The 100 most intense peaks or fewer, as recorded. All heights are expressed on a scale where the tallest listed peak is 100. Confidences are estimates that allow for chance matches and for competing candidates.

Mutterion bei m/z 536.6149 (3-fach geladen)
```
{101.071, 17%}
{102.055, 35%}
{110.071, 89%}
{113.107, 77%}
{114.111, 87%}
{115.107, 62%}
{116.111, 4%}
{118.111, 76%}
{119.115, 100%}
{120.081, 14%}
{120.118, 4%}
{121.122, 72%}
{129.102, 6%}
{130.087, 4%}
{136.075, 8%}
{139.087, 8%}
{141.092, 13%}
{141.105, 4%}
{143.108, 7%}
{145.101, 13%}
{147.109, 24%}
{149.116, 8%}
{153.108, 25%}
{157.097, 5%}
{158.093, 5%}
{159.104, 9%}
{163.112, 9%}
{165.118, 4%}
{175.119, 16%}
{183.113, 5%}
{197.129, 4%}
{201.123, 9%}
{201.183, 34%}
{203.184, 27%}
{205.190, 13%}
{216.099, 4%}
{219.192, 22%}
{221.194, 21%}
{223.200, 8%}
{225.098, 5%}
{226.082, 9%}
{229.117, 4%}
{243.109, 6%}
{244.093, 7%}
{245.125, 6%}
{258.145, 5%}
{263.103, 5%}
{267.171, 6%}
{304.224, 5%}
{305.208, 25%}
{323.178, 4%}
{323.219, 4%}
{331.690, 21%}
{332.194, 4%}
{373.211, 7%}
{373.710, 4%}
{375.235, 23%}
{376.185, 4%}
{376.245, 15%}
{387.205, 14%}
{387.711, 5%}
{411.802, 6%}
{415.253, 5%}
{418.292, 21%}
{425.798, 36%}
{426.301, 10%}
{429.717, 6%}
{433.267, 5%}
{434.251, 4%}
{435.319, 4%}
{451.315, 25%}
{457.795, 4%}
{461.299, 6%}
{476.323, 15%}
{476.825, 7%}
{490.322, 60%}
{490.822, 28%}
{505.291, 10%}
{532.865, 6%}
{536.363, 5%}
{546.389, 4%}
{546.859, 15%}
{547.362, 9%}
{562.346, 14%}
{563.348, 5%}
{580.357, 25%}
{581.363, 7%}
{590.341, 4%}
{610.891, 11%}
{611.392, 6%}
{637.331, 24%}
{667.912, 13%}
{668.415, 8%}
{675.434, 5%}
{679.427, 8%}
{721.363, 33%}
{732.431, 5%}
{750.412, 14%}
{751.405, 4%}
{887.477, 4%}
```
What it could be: {"(+304.21)-AETDHLFDLSR": "99%"}
PTMs: an iTRAQ 8-plex tag on the N-terminus
Error: -1.8 ppm
Explained intensity: 47%
Bonds covered: 7 of 10
Measured neutral mass: 1606.823 Da
Peak annotations:
| m/z | ion |
|---|---|
| 119.115 | reporter |
| 110.071 | immonium H |
| 114.111 | reporter |
| 113.107 | reporter |
| 118.111 | reporter |
| 121.122 | reporter |
| 115.107 | reporter |
| 102.055 | immonium E |
| 721.363 | b4 |
| 637.331 | y5 |
| 375.235 | y3 |
| 175.119 | y1 |
| 376.245 | b1 |
| 750.412 | y6 |
| 505.291 | b2 |
| 429.717 | b5(2+) |
| 245.125 | y2-NH3 |
| 158.093 | y1-NH3 |
| 887.477 | y7 |
| 376.185 | internal LFD |
| 120.118 | reporter |
| 116.111 | reporter |

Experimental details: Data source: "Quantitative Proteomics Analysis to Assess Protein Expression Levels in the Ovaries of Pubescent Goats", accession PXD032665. The sample comes from Capra hircus. Experimental condition: strain: Anhui white goat; material: ovary; itraq mix: prepubertal and pubertal ovaries. Digestion enzyme: trypsin. MS/MS acquired on Q Exactive HF.